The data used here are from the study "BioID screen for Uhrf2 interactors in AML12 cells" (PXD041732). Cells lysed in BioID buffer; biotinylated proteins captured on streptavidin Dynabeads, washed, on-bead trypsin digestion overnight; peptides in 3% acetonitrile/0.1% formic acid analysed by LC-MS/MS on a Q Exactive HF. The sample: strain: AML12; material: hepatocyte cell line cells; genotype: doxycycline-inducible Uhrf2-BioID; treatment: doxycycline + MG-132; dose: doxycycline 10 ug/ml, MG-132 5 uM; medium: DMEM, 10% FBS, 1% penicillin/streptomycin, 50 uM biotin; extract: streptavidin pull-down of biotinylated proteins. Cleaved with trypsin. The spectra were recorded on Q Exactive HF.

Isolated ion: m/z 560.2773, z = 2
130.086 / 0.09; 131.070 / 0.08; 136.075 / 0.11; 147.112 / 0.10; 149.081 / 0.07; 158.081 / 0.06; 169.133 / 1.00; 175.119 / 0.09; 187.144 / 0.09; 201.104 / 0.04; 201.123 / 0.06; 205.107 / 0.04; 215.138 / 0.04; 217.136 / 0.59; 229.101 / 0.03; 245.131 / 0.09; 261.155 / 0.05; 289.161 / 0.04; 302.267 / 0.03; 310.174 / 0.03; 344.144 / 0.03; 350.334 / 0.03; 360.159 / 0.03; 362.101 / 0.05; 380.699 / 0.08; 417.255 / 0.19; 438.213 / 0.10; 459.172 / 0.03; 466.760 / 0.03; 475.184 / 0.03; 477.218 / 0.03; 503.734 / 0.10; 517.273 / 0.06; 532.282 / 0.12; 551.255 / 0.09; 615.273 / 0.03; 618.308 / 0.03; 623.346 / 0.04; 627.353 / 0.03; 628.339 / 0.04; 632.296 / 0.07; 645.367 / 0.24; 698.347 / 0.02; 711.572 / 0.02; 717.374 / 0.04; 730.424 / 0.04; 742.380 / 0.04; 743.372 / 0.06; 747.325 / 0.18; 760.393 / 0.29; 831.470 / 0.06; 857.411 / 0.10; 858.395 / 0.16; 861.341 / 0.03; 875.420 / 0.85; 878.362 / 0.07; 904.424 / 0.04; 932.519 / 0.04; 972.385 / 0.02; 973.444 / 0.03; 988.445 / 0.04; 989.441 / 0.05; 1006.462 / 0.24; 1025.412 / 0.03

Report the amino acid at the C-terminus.
K (lysine).

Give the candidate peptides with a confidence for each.
1) LMDDLDRNK	0.99

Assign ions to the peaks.
130.086 y(1)-NH3 | 147.112 y(1) | 217.136 a(2) | 245.131 b(2) | 261.155 y(2) | 344.144 int. DDL | 360.159 b(3) | 362.101 int. MDD | 380.699 y(6)++ | 417.255 y(3) | 438.213 y(7)++ | 459.172 int. DDLD | 475.184 b(4) | 503.734 y(8)++ | 532.282 y(4) | 627.353 y(5)-H2O | 628.339 y(5)-NH3 | 645.367 y(5) | 742.380 y(6)-H2O | 743.372 y(6)-NH3 | 760.393 y(6) | 857.411 y(7)-H2O | 858.395 y(7)-NH3 | 875.420 y(7) | 973.444 b(8) | 988.445 y(8)-H2O | 989.441 y(8)-NH3 | 1006.462 y(8)
Further peaks fit a co-eluting peptide: STTTGHLIYK/2 at m/z 560.80, with 310.174 y(2) | 698.347 b(7) | 730.424 y(6) | 831.470 y(7) | 932.519 y(8)